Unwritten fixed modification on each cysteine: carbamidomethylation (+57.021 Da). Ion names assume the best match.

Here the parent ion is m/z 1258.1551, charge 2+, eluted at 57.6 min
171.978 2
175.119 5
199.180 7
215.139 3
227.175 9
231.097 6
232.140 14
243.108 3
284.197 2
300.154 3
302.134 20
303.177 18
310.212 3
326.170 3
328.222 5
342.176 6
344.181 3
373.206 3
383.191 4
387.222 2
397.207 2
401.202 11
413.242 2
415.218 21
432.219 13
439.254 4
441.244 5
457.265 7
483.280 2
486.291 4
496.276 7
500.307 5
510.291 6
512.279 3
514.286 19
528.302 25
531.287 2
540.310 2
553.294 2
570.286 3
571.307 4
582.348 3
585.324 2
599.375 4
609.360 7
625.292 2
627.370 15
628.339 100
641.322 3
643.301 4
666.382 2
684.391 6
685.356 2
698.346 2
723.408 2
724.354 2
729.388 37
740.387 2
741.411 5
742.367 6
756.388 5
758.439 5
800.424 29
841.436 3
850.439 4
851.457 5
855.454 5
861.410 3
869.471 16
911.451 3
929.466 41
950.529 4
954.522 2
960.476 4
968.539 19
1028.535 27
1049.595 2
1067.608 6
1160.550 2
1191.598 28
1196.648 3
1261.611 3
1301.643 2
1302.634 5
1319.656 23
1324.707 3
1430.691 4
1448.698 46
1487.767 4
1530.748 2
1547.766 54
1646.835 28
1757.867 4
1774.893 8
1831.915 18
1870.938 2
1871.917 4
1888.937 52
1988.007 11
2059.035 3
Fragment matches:
ion	m/z
y(1) +R	175.119
y(2) +G	232.140
y(3) +A	303.177
y(4) +E	432.219
y(5) +V	531.287
y(6) +P	628.339
y(7) +T	729.388
y(8) +A	800.424
y(9) +E	929.466
y(10) +V	1028.535
y(11) +Y	1191.598
y(12) +Q	1319.656
y(13) +E	1448.698
y(14) +V	1547.766
y(15) +V	1646.835
y(16) +Q	1774.893
y(17) +G	1831.915
y(18) +G	1888.937
y(19) +V	1988.007
y(20) +A	2059.035
b(2) +II	227.175
b(3) +T	328.222
b(4) +E	457.265
b(5) +A	528.302
b(6) +V	627.370
b(7) +G	684.391
b(8) +G	741.411
b(9) +Q	869.471
b(10) +V	968.539
b(11) +V	1067.608
b(12) +E	1196.648
b(13) +Q	1324.707
b(14) +Y	1487.767
y(9)-H2O	911.451
y(12)-H2O	1301.643
y(12)-NH3	1302.634
y(13)-H2O	1430.691
y(14)-NH3	1530.748
y(16)-NH3	1757.867
y(18)-NH3	1871.917
b(3)-H2O	310.212
b(4)-H2O	439.254
b(5)-H2O	510.291
b(6)-H2O	609.360
b(7)-H2O	666.382
b(8)-H2O	723.408
b(9)-H2O	851.457
b(10)-H2O	950.529
b(11)-H2O	1049.595
b(18)-NH3	1870.938
a(2)	199.180
a(5)	500.307
a(6)	599.375
int. IT	215.139
int. TE	231.097
int. GGQ	243.108
int. EAV	300.154
int. TEA	302.134
int. PVE	326.170
int. VGGQ	342.176
int. ITE	344.181
int. PVEA	397.207
int. TEAV	401.202
int. ITEA	415.218
First choice: IITEAVGGQVVEQYVEATPVEAGR
Reliability: 0.99
Alternative assignments: none in contention
PTMs: none
Chemical formula: C110H179N29O38
Theoretical neutral mass: 2514.2966 Da
Share of listed intensity explained: 87%
Backbone bonds with an ion: 22 of 23
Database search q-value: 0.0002
Observed mass: 2514.296 Da

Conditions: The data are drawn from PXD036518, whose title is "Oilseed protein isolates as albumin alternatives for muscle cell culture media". Experimental condition: organism: Glycine max; material: soybean protein isolate; extract: alkaline extraction, acid precipitation, soluble at pH 7.2, ultrafiltration 3 kDa. Proteins were cut into peptides with trypsin. Spectra from Orbitrap Exploris 480, fragmentation method HCD.